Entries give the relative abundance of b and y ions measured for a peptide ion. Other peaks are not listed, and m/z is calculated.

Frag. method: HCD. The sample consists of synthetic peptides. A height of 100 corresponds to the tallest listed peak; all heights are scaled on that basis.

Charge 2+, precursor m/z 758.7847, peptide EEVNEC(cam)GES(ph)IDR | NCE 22
m=175.119 i=18 (y1)
m=259.092 i=71 (b2)
m=290.146 i=38 (y2)
m=358.161 i=34 (b3)
m=472.204 i=10 (b4)
m=570.228 i=40 (y4)
m=580.208 i=52 (y9++)
m=601.246 i=39 (b5)
m=629.742 i=92 (y10++)
m=756.292 i=100 (y6)
m=916.323 i=81 (y7)
m=1045.366 i=57 (y8)
m=1159.409 i=85 (y9)
m=1258.477 i=40 (y10)

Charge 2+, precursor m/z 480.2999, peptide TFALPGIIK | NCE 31
m=147.113 i=4 (y1)
m=249.123 i=44 (b2)
m=260.197 i=12 (y2)
m=264.181 i=2 (y5++)
m=320.160 i=25 (b3)
m=373.281 i=3 (y3)
m=429.776 i=1 (y8++)
m=430.302 i=4 (y4)
m=527.355 i=100 (y5)
m=640.439 i=21 (y6)
m=711.476 i=78 (y7)
m=858.545 i=5 (y8)

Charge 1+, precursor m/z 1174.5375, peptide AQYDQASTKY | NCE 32
m=200.103 i=100 (b2)
m=310.176 i=40 (y2)
m=363.166 i=26 (b3)
m=411.224 i=14 (y3)
m=478.193 i=72 (b4)
m=498.256 i=44 (y4)
m=569.293 i=36 (y5)
m=606.252 i=27 (b5)
m=677.289 i=42 (b6)
m=697.352 i=25 (y6)
m=764.321 i=11 (b7)
m=812.378 i=20 (y7)
m=865.369 i=5 (b8)
m=975.442 i=23 (y8)
m=993.464 i=5 (b9)

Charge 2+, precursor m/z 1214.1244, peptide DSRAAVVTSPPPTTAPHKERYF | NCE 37
m=203.066 i=2 (b2)
m=359.167 i=13 (b3)
m=430.204 i=5 (b4)
m=485.251 i=18 (y3)
m=501.242 i=7 (b5)
m=600.310 i=10 (b6)
m=614.293 i=5 (y4)
m=699.378 i=5 (b7)
m=722.373 i=12 (y12++)
m=742.388 i=5 (y5)
m=770.899 i=10 (y13++)
m=800.426 i=8 (b8)
m=843.434 i=5 (b17++)
m=887.458 i=22 (b9)
m=907.481 i=10 (b18++)
m=972.003 i=5 (b19++)
m=976.500 i=15 (y7)
m=1047.537 i=6 (y8)
m=1050.053 i=12 (b20++)
m=1113.095 i=3 (y20++)
m=1131.585 i=5 (b21++)
m=1148.585 i=6 (y9)
m=1156.611 i=100 (y21++)
m=1346.685 i=3 (y11)
m=1443.738 i=4 (y12)
m=1540.791 i=7 (y13)

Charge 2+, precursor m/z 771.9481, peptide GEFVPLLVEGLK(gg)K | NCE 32
m=147.113 i=2 (y1)
m=187.071 i=13 (b2)
m=334.140 i=57 (b3)
m=389.251 i=7 (y2)
m=433.208 i=5 (b4)
m=502.335 i=2 (y3)
m=555.848 i=17 (y9++)
m=559.356 i=13 (y4)
m=605.382 i=3 (y10++)
m=688.399 i=12 (y5)
m=756.429 i=2 (b7)
m=787.467 i=15 (y6)
m=900.551 i=15 (y7)
m=1013.635 i=6 (y8)
m=1110.688 i=100 (y9)
m=1209.757 i=3 (y10)

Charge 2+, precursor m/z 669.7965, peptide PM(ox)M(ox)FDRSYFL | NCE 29
m=132.102 i=22 (y1)
m=245.095 i=93 (b2)
m=279.170 i=80 (y2)
m=392.131 i=17 (b3)
m=405.667 i=9 (b6++)
m=442.234 i=3 (y3)
m=449.183 i=23 (b7++)
m=530.715 i=100 (b8++)
m=539.199 i=3 (b4)
m=604.249 i=76 (b9++)
m=621.270 i=13 (y9++)
m=654.226 i=9 (b5)
m=685.367 i=22 (y5)
m=800.394 i=18 (y6)
m=810.327 i=4 (b6)
m=897.359 i=6 (b7)
m=947.462 i=43 (y7)
m=1060.423 i=32 (b8)
m=1094.498 i=58 (y8)
m=1207.491 i=7 (b9)
m=1241.533 i=17 (y9)

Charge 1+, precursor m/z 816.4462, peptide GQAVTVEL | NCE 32
m=186.087 i=44 (b2)
m=257.124 i=100 (b3)
m=261.145 i=13 (y2)
m=356.193 i=21 (b4)
m=457.241 i=20 (b5)
m=461.261 i=3 (y4)
m=556.309 i=11 (b6)
m=685.352 i=6 (b7)

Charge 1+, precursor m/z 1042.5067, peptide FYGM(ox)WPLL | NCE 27
m=245.186 i=7 (y2)
m=311.139 i=7 (b2)
m=342.239 i=83 (y3)
m=368.160 i=35 (b3)
m=515.196 i=100 (b4)
m=528.318 i=82 (y4)
m=675.353 i=2 (y5)
m=701.275 i=84 (b5)
m=732.375 i=4 (y6)
m=798.328 i=16 (b6)
m=895.438 i=3 (y7)
m=911.412 i=15 (b7)

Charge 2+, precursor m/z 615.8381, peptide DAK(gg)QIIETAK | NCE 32
m=147.113 i=22 (y1)
m=187.071 i=7 (b2)
m=218.150 i=18 (y2)
m=319.198 i=33 (y3)
m=429.209 i=63 (b3)
m=448.240 i=46 (y4)
m=522.806 i=51 (y8++)
m=557.268 i=5 (b4)
m=558.325 i=6 (y9++)
m=561.324 i=54 (y5)
m=670.352 i=8 (b5)
m=674.408 i=69 (y6)
m=783.436 i=4 (b6)
m=802.467 i=100 (y7)
m=1044.605 i=13 (y8)

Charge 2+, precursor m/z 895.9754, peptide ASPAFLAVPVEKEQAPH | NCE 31
m=156.077 i=20 (y1)
m=159.076 i=2 (b2)
m=253.130 i=55 (y2)
m=256.129 i=12 (b3)
m=324.167 i=8 (y3)
m=327.166 i=28 (b4)
m=452.225 i=8 (y4)
m=474.235 i=28 (b5)
m=517.767 i=10 (y9++)
m=567.301 i=2 (y10++)
m=581.268 i=8 (y5)
m=587.319 i=28 (b6)
m=658.356 i=35 (b7)
m=659.362 i=15 (y12++)
m=709.363 i=11 (y6)
m=732.896 i=2 (y13++)
m=757.424 i=14 (b8)
m=816.941 i=8 (y15++)
m=838.405 i=5 (y7)
m=937.474 i=3 (y8)
m=1034.526 i=100 (y9)
m=1133.595 i=17 (y10)
m=1204.632 i=20 (y11)
m=1317.716 i=10 (y12)
m=1464.785 i=3 (y13)
m=1467.784 i=2 (b14)
m=1538.821 i=2 (b15)

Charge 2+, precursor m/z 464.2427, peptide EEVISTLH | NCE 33
m=156.077 i=100 (y1)
m=259.092 i=34 (b2)
m=269.161 i=25 (y2)
m=285.666 i=3 (y5++)
m=358.161 i=4 (b3)
m=370.208 i=14 (y3)
m=457.241 i=82 (y4)
m=570.325 i=39 (y5)
m=669.393 i=14 (y6)
m=798.436 i=2 (y7)

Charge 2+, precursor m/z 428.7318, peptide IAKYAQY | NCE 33
m=182.081 i=100 (y1)
m=185.128 i=28 (b2)
m=310.140 i=21 (y2)
m=313.223 i=9 (b3)
m=381.177 i=10 (y3)
m=476.287 i=21 (b4)
m=544.240 i=7 (y4)
m=547.324 i=18 (b5)
m=672.335 i=42 (y5)
m=675.382 i=9 (b6)
m=743.372 i=53 (y6)